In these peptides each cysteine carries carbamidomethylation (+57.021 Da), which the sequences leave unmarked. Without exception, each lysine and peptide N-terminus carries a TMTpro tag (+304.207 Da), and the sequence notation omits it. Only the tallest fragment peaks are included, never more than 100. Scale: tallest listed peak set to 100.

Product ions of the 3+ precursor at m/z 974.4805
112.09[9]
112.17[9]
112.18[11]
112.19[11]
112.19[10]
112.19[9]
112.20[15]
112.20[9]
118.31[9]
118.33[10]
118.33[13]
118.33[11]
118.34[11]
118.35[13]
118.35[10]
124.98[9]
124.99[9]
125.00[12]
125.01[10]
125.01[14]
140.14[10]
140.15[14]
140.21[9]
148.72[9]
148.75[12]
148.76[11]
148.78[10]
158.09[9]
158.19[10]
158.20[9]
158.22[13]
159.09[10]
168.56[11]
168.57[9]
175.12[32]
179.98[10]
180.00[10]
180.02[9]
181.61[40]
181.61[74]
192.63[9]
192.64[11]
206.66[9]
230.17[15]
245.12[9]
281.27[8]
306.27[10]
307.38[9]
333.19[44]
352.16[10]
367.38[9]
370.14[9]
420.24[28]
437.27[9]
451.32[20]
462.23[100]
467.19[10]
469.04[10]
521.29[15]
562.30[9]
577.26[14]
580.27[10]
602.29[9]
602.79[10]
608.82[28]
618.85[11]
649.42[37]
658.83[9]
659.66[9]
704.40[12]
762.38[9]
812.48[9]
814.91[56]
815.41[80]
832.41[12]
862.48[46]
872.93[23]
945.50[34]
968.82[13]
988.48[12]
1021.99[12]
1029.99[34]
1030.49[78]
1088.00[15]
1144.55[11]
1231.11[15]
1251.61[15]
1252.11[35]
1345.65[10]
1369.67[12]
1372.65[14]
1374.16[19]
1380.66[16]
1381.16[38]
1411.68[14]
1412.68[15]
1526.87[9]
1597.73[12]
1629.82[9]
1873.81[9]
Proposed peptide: not identified
Observed mass: 2920.420 Da

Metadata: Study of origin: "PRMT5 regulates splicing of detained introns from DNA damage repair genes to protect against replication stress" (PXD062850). Organism of origin: Homo sapiens. Sample conditions: material: Merkel cell carcinoma cells. The proteins had been digested by trypsin. Instrument used: Orbitrap Eclipse. Fragmentation used: HCD.